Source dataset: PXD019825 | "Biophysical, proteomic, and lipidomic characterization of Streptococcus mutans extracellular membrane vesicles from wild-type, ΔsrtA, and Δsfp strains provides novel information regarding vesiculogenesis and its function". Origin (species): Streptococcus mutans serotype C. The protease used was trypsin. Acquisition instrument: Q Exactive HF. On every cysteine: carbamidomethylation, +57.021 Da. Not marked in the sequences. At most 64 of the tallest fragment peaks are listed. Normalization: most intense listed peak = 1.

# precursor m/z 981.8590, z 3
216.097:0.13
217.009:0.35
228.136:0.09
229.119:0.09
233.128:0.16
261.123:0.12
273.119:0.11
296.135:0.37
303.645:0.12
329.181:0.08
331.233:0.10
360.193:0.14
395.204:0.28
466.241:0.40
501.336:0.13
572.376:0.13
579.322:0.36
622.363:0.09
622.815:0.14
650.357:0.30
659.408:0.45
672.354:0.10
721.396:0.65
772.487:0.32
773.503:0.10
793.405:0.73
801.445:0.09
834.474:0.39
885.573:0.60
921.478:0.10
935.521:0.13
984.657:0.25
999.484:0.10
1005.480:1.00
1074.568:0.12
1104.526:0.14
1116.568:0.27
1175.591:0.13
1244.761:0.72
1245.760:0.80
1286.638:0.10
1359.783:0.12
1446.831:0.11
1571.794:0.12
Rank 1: TGHVAIAAITSCTNTSNPYVLLSAGLLAK
How sure: very high
Formula: C129H215N35O41S | Matched intensity: 63% | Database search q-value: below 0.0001 | From protein: Aconitate hydratase A (acn, Q59938) | Protein positions: 422-450 | Species: Streptococcus mutans | Neutral mass: 2942.555 Da | Residues the ladder does not order: T1-H3, S11-N17, P18-Y19, G25-L26, L27-K29
Fragment annotation:
331.233,y3
501.336,y5
572.376,y6
659.408,y7
772.487,y8
885.573,y9
984.657,y10
1244.761,y12
296.135,b3
395.204,b4
466.241,b5
579.322,b6
650.357,b7
721.396,b8
834.474,b9
935.521,b10
622.363,a7
216.097,int. TN
233.128,int. PY-CO
261.123,int. PY
329.181,int. LSAG
360.193,int. PYV
1245.760,y12 isotope
Apparently also in the isolation window: RALAQAGFDSVQVVEAQAVPDPDFSTVK [z=3] - y7 793.405, y9 1005.480, b11 1116.568, y11 1175.591